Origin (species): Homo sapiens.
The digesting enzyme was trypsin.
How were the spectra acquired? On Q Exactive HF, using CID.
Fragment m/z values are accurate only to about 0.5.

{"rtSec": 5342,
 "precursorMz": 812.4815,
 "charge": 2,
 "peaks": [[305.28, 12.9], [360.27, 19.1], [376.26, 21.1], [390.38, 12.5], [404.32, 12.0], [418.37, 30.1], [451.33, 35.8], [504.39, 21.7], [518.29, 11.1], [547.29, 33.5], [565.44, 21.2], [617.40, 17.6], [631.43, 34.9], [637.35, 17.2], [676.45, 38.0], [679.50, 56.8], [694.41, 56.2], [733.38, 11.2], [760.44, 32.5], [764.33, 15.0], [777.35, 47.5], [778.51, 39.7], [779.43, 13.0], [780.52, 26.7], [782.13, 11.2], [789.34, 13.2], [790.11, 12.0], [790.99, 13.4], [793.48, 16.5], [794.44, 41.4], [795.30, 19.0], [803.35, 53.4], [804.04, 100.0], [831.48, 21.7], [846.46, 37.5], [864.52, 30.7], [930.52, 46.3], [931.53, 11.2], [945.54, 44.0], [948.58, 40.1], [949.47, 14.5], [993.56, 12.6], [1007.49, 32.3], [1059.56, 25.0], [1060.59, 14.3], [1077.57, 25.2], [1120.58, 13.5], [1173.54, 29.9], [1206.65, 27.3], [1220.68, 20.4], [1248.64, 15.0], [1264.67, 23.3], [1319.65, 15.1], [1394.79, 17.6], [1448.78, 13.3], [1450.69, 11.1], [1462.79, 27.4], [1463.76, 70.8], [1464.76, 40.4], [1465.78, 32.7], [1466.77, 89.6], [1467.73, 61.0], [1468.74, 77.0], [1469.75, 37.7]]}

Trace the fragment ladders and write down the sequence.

The precursor is at m/z 812.4815, its charge is 2+, and its neutral mass is 1622.948 Da.

Beginning at water plus a proton (19.018), read the y ions from the C-terminus:
y1 451.33: +432.31 = K(+304.21)
y? 637.35: +186.02 = tentatively W, or A + D, or E + G, or S + V, order unknown
y? 694.41: +57.06 = G
y? 793.48: +99.07 = V
y? 864.52: +71.04 = A
y? 993.56: +129.04 = E
y? 1220.68: +227.12 = tentatively A + R, or L/I + N, or Q + V, order unknown
The last y ion falls 403.28 short of MH+, which corresponds to V with the terminal +304.21

In the b series, reading runs from the N-terminus and begins at a proton (1.007):
b1 404.32: +403.31 = V with the terminal +304.21
b2 518.29: +113.97 = N
b3 631.43: +113.14 = L/I
b4 760.44: +129.01 = E
b5 831.48: +71.04 = A
b6 930.52: +99.04 = V
b? 1173.54: +243.02 = tentatively D + Q, or E + N, or G + W, or R + S, order unknown
Gap from the last b ion to MH+ - H2O: 432.41 = K(+304.21)

From these steps alone: [TMTpro]-VNLEAVG<186.02>K[TMTpro]. I and L are not distinguished.

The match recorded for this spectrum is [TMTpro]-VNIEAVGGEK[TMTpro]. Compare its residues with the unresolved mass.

186.02 = GE (calculated 186.064)
Whole peptide: calculated 1622.949 Da, measured 1622.948.

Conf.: firm
Peaks accounted for:
376.26 a1
404.32 b1
451.33 y1
518.29 b2
631.43 b3
637.35 y3
676.45 y4-H2O
694.41 y4
760.44 b4
793.48 y5
803.35 precursor-H2O^2+
831.48 b5
864.52 y6
930.52 b6
931.53 b6 isotope
993.56 y7
1173.54 b9
1220.68 y9